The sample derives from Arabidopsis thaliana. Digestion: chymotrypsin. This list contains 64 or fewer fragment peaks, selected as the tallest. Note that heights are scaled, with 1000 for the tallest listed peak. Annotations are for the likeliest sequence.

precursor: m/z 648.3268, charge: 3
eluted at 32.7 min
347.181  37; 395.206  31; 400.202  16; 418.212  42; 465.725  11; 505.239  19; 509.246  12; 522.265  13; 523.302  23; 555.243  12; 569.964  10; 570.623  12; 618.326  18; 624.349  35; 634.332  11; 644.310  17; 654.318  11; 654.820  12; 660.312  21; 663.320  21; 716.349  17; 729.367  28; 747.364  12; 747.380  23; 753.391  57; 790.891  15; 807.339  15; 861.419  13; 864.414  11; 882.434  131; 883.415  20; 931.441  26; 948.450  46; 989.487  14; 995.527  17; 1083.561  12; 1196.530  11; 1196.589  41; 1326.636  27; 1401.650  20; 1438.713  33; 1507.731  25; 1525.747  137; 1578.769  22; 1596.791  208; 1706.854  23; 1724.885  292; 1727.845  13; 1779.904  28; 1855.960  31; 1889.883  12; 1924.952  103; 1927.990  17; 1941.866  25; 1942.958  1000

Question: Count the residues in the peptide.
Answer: 17 residues long.

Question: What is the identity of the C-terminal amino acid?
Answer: Tyrosine, i.e. Y.

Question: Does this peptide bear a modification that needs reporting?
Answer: Negative.

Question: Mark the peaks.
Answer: 395.206 (y3 +GRY), 523.302 (y4 +K), 624.349 (y5 +T), 753.391 (y6 +E), 882.434 (y7 +E), 995.527 (y8 +L), 1196.589 (y10 +NS), 663.320 (y11 2+ +E), 1438.713 (y12 +L), 1525.747 (y13 +S), 1596.791 (y14 +A), 1724.885 (y15 +K), 347.181 (b3 +SMK), 418.212 (b4 +A), 505.239 (b5 +S), 618.326 (b6 +L), 747.364 (b7 +E), 861.419 (b8 +N), 948.450 (b9 +S), 660.312 (b12 2+ +LEE), 864.414 (y7-H2O), 654.318 (y11-H2O 2+), 654.820 (y11-NH3 2+), 1507.731 (y13-H2O), 1578.769 (y14-H2O), 1706.854 (y15-H2O), 400.202 (b4-H2O), 729.367 (b7-H2O), 465.725 (b9-H2O 2+), 522.265 (b10-H2O 2+), 1942.958 (p)

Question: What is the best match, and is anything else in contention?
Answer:
* SMKASLENSLEETKGRY (99%)